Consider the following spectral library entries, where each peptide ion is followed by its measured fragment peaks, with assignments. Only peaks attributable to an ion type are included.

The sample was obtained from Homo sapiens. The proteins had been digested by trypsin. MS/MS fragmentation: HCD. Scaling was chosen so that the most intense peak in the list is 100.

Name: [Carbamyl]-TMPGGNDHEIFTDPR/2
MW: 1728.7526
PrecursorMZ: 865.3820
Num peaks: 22
145.0610 2 b1
158.0925 1 y1-NH3
175.1191 12 y1
254.1613 2 y2-H2O
255.1452 4 y2-NH3
258.0908 2 b2-H2O
272.1718 100 y2
326.1455 1 internal PGGN
441.1725 4 internal PGGND
578.2330 3 internal PGGNDH
635.3144 2 y5
727.8372 2 y13++
748.4011 2 y6
877.4399 1 y7
965.3439 1 b9-NH3
982.3643 2 b9
1014.5009 2 y8
1357.6140 1 y12
1441.5636 1 b13-NH3
1454.6648 3 y13
1458.5980 1 b13
1459.6040 2 b13 iso1
Confidence: 0.99